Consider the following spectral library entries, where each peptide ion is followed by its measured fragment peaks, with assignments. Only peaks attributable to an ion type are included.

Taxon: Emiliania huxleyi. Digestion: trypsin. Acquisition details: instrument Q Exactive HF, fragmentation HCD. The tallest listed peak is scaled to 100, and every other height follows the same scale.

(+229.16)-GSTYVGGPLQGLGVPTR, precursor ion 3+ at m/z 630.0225
136.076 <19> = immonium Y;
158.093 <8> = y_1-17;
175.119 <31> = y_1;
230.171 <100> = intact tag;
276.167 <24> = y_2;
356.193 <15> = y_3-17;
373.220 <29> = y_3;
475.272 <11> = b_3;
529.309 <15> = y_5;
610.340 <10> = a_4;
638.335 <20> = b_4;
699.415 <18> = y_7;
851.446 <24> = b_7
P(correct): 0.99

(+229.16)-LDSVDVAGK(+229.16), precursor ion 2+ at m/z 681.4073
230.170 <100> = intact tag;
315.259 <9> = a_1;
343.254 <13> = b_1;
376.276 <23> = y_1;
430.286 <3> = a_2;
433.297 <5> = y_2;
458.281 <8> = b_2;
504.334 <6> = y_3;
603.403 <4> = y_4;
759.409 <5> = b_5;
1019.553 <3> = y_8
P(correct): 0.99

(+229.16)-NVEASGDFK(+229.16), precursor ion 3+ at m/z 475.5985
102.055 <13> = immonium E;
117.066 <5> = int(SG-28);
120.081 <71> = immonium F;
141.066 <4> = int(AS-18);
145.061 <12> = int(SG);
159.077 <3> = int(AS);
230.170 <75> = intact tag;
260.088 <9> = int(SGD);
262.176 <6> = y_2^2;
316.219 <8> = a_1;
344.213 <48> = b_1;
359.249 <4> = y_1-17;
376.276 <100> = y_1;
415.287 <23> = a_2;
443.282 <53> = b_2;
523.345 <35> = y_2;
544.329 <7> = a_3;
572.325 <48> = b_3;
615.367 <3> = a_4;
638.373 <6> = y_3;
643.362 <13> = b_4
P(correct): 0.99

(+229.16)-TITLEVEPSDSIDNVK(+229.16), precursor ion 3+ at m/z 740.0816
102.055 <14> = immonium E;
230.170 <100> = intact tag;
282.109 <10> = int(PSD-18);
300.119 <10> = int(PSD);
331.218 <10> = b_1;
376.276 <90> = y_1;
444.302 <10> = b_2;
475.344 <18> = y_2;
527.340 <9> = b_3-18;
545.350 <15> = b_3;
589.388 <16> = y_3;
658.434 <13> = b_4;
704.415 <14> = y_4;
787.477 <26> = b_5;
886.546 <7> = b_6;
1015.589 <9> = b_7
P(correct): 0.99